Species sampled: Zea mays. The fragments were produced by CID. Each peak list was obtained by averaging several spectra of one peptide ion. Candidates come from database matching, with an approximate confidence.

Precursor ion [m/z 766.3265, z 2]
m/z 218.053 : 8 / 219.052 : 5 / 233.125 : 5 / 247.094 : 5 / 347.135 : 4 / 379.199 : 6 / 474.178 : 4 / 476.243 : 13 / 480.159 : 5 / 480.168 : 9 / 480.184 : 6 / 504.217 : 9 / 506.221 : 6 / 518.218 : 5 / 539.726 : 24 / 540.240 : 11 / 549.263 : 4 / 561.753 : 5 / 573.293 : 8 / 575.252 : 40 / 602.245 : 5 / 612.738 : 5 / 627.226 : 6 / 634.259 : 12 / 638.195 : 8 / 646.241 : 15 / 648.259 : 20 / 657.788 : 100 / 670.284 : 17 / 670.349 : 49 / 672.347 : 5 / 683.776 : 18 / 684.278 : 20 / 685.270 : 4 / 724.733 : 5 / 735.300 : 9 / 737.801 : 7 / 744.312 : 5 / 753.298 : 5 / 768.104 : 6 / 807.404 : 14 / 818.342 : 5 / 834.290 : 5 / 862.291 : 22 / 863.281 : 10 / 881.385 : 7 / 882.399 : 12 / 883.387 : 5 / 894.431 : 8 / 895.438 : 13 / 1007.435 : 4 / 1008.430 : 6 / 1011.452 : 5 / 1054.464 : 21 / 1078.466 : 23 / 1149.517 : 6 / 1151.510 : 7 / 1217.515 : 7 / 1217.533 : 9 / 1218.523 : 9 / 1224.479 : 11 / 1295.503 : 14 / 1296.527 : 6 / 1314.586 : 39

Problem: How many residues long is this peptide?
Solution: Residue count: 14.

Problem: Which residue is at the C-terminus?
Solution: Phenylalanine (F).

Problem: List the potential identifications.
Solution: {"GC[Carbamidomethyl]PYC[Carbamidomethyl]SHPPPAAAF": "almost certain, 99%"}

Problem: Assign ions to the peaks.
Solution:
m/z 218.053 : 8 [b2] / 219.052 : 5 [?] / 233.125 : 5 [?] / 247.094 : 5 [?] / 347.135 : 4 [?] / 379.199 : 6 [y4] / 474.178 : 4 [?] / 476.243 : 13 [y5] / 480.159 : 5 [?] / 480.168 : 9 [b8^2+] / 480.184 : 6 [?] / 504.217 : 9 [?] / 506.221 : 6 [?] / 518.218 : 5 [?] / 539.726 : 24 [?] / 540.240 : 11 [?] / 549.263 : 4 [?] / 561.753 : 5 [?] / 573.293 : 8 [y6] / 575.252 : 40 [?] / 602.245 : 5 [?] / 612.738 : 5 [b11^2+] / 627.226 : 6 [?] / 634.259 : 12 [?] / 638.195 : 8 [b5] / 646.241 : 15 [?] / 648.259 : 20 [b12^2+] / 657.788 : 100 [y12^2+] / 670.284 : 17 [?] / 670.349 : 49 [y7] / 672.347 : 5 [?] / 683.776 : 18 [b13^2+] / 684.278 : 20 [b13^2+ M+1] / 685.270 : 4 [?] / 724.733 : 5 [?] / 735.300 : 9 [?] / 737.801 : 7 [y13^2+] / 744.312 : 5 [?] / 753.298 : 5 [?] / 768.104 : 6 [?] / 807.404 : 14 [y8] / 818.342 : 5 [?] / 834.290 : 5 [a7] / 862.291 : 22 [b7] / 863.281 : 10 [b7 M+1] / 881.385 : 7 [?] / 882.399 : 12 [?] / 883.387 : 5 [?] / 894.431 : 8 [y9] / 895.438 : 13 [?] / 1007.435 : 4 [?] / 1008.430 : 6 [?] / 1011.452 : 5 [?] / 1054.464 : 21 [y10] / 1078.466 : 23 [?] / 1149.517 : 6 [?] / 1151.510 : 7 [?] / 1217.515 : 7 [?] / 1217.533 : 9 [y11] / 1218.523 : 9 [y11 M+1] / 1224.479 : 11 [b11] / 1295.503 : 14 [b12] / 1296.527 : 6 [b12 M+1] / 1314.586 : 39 [y12]

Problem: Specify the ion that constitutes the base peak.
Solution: Ion y12^2+ is the peak at m/z 657.788: the last 12 residues (PYCSHPPPAAAF), charge 2+.

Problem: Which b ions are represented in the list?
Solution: b2, b5, b7, b8, b11, b12 and b13.

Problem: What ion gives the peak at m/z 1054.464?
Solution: The annotation at m/z 1054.464 is y10, which stands for the last 10 residues (CSHPPPAAAF), charge 1+.

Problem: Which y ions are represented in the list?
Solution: y4, y5, y6, y7, y8, y9, y10, y11, y12 and y13.